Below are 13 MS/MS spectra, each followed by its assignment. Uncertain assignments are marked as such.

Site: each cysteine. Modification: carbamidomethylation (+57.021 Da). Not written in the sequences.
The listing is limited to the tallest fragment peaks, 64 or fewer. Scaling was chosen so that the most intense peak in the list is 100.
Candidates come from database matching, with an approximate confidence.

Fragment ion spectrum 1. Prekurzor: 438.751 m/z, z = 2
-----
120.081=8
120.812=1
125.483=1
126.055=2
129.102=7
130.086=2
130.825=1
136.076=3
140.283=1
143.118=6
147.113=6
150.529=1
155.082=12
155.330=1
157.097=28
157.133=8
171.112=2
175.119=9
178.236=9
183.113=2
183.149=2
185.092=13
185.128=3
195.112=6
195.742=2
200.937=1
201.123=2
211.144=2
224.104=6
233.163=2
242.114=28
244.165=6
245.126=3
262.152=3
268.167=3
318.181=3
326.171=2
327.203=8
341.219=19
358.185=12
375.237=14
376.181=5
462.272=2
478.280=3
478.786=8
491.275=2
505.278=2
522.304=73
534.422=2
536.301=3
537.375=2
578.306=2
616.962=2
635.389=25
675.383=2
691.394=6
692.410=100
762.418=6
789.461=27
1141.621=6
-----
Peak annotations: Imm-F = 120.081 | int GI-CO = 143.118 | int PG = 155.082 | a2 = 157.097 | int GI = 171.112 | y1 = 175.119 | int IS-H2O = 183.113 | b2 = 185.092 | int IS = 201.123 | b3-H2O = 224.104 | b3 = 242.114 | y2-NH3 = 245.126 | y2 = 262.152 | int PGI = 268.167 | int GIF = 318.181 | y3 = 375.237 | y4-NH3 = 505.278 | y4 = 522.304 | y5 = 635.389 | y6-NH3 = 675.383 | y6 = 692.410 | y7 = 789.461
Top candidate: SPGIFISR
Confidence: 99%
Intensity explained: 70%

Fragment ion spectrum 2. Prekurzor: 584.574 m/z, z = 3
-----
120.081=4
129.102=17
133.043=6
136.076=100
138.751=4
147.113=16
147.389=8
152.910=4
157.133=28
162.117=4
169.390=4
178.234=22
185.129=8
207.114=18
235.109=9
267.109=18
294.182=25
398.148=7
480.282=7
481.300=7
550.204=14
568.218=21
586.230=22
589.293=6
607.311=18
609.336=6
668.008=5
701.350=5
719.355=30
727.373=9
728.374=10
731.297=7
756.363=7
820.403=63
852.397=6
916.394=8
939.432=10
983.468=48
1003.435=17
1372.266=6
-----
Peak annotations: Imm-F = 120.081 | y1-H2O = 129.102 | Imm-C(cam) = 133.043 | Imm-Y = 136.076 | y1 = 147.113 | b2 = 267.109 | y2 = 294.182 | b3 = 398.148 | y4 = 480.282 | b5-H2O = 568.218 | b5 = 586.230 | y6 = 756.363 | y7-CH4SO = 852.397 | y7 = 916.394 | y8-CH4SO = 939.432 | y8 = 1003.435
Top candidate: HEMTSYSCM[Oxidation]ESVFK
Confidence: 99%
Intensity explained: 46%

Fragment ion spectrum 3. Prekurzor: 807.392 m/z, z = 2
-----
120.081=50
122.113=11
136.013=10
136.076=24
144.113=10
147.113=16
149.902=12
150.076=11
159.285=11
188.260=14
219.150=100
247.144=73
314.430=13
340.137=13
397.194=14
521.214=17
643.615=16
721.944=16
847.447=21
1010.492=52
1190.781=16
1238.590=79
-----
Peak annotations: Imm-F = 120.081 | Imm-Y = 136.076 | y1 = 147.113 | a2 = 219.150 | b2 = 247.144 | y7 = 847.447 | y8 = 1010.492 | y10 = 1238.590
Top candidate: FVEPMYEIEEISK
Confidence: 90%
Intensity explained: 70%

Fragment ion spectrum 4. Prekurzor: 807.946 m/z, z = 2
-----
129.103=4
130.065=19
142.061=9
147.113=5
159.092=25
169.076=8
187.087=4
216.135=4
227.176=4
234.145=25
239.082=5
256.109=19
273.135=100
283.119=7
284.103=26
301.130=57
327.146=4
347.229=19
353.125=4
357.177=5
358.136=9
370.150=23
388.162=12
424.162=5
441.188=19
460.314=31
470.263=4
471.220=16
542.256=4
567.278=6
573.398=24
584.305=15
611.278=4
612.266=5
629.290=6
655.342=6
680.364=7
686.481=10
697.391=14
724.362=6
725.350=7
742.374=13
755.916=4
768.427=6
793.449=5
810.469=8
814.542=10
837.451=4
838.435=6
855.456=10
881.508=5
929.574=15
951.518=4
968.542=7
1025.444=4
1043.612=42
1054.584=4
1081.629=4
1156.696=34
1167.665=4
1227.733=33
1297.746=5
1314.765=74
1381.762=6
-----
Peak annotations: y1-H2O = 129.103 | y1 = 147.113 | Imm-W = 159.092 | y2-H2O = 216.135 | int II = 227.176 | y2 = 234.145 | a2 = 273.135 | b2-H2O = 283.119 | b2-NH3 = 284.103 | b2 = 301.130 | y3 = 347.229 | int DQI = 357.177 | int NDQ = 358.136 | b3-H2O = 370.150 | b3 = 388.162 | b4-H2O = 441.188 | y4 = 460.314 | int DQII = 470.263 | int LNDQ = 471.220 | y5 = 573.398 | y6 = 686.481 | y7 = 814.542 | y8 = 929.574 | y9 = 1043.612 | y10 = 1156.696 | y11 = 1227.733 | y12-NH3 = 1297.746 | y12 = 1314.765 | b12 = 1381.762
Top candidate: NWSALNDQIILLSK
Confidence: 99%
Intensity explained: 73%

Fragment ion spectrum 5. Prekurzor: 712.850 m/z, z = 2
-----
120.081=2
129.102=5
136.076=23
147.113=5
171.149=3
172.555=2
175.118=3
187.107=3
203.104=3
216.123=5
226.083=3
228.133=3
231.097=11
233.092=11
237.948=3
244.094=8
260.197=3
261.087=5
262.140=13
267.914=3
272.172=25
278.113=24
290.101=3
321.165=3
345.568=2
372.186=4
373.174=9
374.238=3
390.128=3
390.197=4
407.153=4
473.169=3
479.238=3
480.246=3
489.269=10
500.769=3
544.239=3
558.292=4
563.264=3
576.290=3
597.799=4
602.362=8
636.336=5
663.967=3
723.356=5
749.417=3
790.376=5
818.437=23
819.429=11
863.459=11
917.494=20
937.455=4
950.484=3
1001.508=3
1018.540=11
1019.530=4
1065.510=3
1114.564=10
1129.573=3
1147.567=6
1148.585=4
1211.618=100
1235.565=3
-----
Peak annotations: y1-H2O = 129.102 | Imm-Y = 136.076 | y1 = 147.113 | y2 = 260.197 | b2-NH3 = 261.087 | b2 = 278.113 | y3 = 374.238 | b3-NH3 = 390.128 | b3 = 407.153 | y4 = 489.269 | y9-H2O²⁺ = 500.769 | y5 = 602.362 | y7 = 818.437 | y8 = 917.494 | y9-NH3 = 1001.508 | y9 = 1018.540 | y10-H2O = 1129.573 | y10 = 1147.567
Top candidate: YNETVSELDNLK
Confidence: 99%
Intensity explained: 33%

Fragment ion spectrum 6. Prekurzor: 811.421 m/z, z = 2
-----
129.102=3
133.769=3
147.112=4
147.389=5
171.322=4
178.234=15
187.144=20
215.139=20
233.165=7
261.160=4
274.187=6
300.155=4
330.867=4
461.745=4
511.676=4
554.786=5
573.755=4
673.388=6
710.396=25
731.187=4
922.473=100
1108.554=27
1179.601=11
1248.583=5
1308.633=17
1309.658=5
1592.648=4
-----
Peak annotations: a2 = 187.144 | b2 = 215.139 | y2 = 274.187 | int VEA = 300.155 | y8²⁺ = 461.745 | y9²⁺ = 554.786 | y6 = 710.396 | y8 = 922.473 | y9 = 1108.554 | y10 = 1179.601 | y11 = 1308.633
Top candidate: TLVEAWPDHAVEVR
Confidence: 99%
Intensity explained: 75%

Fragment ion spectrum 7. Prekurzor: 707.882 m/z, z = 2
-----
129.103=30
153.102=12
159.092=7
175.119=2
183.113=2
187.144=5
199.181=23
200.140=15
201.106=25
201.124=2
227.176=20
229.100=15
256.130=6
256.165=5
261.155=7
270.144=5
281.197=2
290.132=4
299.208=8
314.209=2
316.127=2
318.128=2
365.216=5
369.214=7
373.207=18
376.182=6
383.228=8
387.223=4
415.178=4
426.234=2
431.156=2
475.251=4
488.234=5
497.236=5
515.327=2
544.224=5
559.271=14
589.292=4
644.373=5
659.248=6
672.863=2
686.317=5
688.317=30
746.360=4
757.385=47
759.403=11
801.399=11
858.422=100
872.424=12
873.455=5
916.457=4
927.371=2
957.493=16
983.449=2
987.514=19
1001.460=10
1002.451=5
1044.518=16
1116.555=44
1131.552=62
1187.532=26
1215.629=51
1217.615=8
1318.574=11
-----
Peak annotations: y1 = 175.119 | b2-NH3 = 183.113 | b2 = 200.140 | b3-H2O = 281.197 | b3 = 299.208 | y4 = 515.327 | y5 = 644.373 | y6 = 759.403 | y8 = 987.514 | y9 = 1116.555 | y10 = 1215.629
Top candidate: AKVEDIDENLLR
Confidence: 99%
Intensity explained: 20%

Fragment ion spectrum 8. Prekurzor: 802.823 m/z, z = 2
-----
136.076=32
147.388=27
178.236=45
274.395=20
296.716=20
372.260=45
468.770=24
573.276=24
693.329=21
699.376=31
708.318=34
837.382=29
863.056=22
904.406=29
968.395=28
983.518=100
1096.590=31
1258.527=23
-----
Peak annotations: Imm-Y = 136.076 | y6 = 708.318 | y8-CH4SO = 904.406 | y8 = 968.395
Top candidate: ETNEYMEAPSM[Oxidation]MR
Confidence: 30%
Alternatives: ETNEYMEAPSMM[Oxidation]R, 30%
The fragments leave the site open.

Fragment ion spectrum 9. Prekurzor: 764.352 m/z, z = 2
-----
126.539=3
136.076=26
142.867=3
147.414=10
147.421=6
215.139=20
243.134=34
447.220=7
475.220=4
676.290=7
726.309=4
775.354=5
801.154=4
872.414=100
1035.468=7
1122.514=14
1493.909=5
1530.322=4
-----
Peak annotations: Imm-Y = 136.076 | a2 = 215.139 | b2 = 243.134 | y4 = 447.220 | b4-H2O = 475.220 | y6 = 676.290 | y7 = 775.354 | y8 = 872.414 | y9 = 1035.468 | y10 = 1122.514
Top candidate: LEYSYPVNDANDK
Confidence: 99%
Intensity explained: 86%

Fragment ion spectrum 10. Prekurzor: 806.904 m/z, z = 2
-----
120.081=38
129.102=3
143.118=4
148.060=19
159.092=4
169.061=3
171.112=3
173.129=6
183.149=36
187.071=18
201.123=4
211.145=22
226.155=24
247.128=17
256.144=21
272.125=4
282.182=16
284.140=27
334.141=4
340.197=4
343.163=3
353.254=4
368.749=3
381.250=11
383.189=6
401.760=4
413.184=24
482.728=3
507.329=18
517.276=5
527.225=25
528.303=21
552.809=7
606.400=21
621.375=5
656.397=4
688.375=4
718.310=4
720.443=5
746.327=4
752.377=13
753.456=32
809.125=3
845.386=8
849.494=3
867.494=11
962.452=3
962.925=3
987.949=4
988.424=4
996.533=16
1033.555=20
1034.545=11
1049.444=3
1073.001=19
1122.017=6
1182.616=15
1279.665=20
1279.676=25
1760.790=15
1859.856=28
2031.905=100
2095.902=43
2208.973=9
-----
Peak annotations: Imm-F = 120.081 | y1 = 148.060 | Imm-W = 159.092 | b2-H2O = 169.061 | b2 = 187.071 | y2 = 247.128 | int PLA = 282.182 | b3 = 334.141 | int NPK = 340.197 | int PLAV = 381.250 | b4-H2O = 413.184 | int PKPLA = 507.329 | int PWEN = 527.225 | y5 = 528.303 | int PKPLAV = 606.400 | y6 = 656.397 | int PWENPK = 752.377 | y7 = 753.456 | y8-H2O = 849.494 | y8 = 867.494 | y9 = 996.533 | y10 = 1182.616 | y11 = 1279.665
Top candidate: EGFPWENPKPLAVE
Confidence: 99%
Intensity explained: 41%

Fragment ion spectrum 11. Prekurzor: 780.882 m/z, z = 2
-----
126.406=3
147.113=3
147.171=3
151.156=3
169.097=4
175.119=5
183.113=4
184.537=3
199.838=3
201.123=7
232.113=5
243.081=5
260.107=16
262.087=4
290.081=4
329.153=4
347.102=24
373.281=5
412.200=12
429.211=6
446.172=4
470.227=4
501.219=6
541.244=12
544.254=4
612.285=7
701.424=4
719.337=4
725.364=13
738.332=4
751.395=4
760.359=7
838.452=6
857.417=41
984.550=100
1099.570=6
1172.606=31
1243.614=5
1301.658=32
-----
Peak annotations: y1 = 147.113 | a2 = 232.113 | b2 = 260.107 | int CE-CO = 262.087 | int CE = 290.081 | int CEG = 347.102 | y3 = 373.281 | int PWQ = 412.200 | b4 = 446.172 | int PWQE = 541.244 | y6 = 701.424 | int PWQEAL = 725.364 | y8 = 984.550 | y10 = 1172.606 | y11 = 1301.658
Top candidate: VCEGMPWQEALLK
Confidence: 99%
Intensity explained: 65%

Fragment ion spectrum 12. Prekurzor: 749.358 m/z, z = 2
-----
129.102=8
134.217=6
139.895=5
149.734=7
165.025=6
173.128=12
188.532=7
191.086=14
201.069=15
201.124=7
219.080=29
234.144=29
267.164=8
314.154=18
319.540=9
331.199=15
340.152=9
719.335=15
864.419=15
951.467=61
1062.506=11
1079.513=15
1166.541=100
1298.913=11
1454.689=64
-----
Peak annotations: y1-H2O = 129.102 | int SL-CO = 173.128 | a2 = 191.086 | b2-H2O = 201.069 | int SL = 201.124 | b2 = 219.080 | y2 = 234.144 | b3-H2O = 314.154 | y8 = 864.419 | y9 = 951.467 | y10-NH3 = 1062.506 | y10 = 1079.513 | y11 = 1166.541
Top candidate: MSLSQSDDTSLVSK
Confidence: 90%
Intensity explained: 67%

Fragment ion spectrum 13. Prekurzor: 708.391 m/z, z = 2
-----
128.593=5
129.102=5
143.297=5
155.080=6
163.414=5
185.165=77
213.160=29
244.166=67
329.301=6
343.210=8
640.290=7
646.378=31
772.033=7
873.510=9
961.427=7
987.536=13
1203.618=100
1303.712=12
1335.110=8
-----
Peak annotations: y1-H2O = 129.102 | a2 = 185.165 | b2 = 213.160 | y2 = 244.166 | b6-NH3 = 640.290 | y6 = 646.378 | y8 = 873.510 | y9 = 987.536 | y11 = 1203.618
Top candidate: IVSENNITSTIPK
Confidence: 90%
Intensity explained: 83%

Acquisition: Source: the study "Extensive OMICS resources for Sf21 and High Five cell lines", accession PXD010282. Species in the dataset: Spodoptera frugiperda and Trichoplusia ni. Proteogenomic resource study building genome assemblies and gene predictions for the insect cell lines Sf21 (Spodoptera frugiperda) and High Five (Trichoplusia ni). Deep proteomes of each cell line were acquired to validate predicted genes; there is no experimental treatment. The protease used was trypsin. These are deconvoluted peaks, so an ion of higher charge, the precursor included, can appear at its 1+ m/z.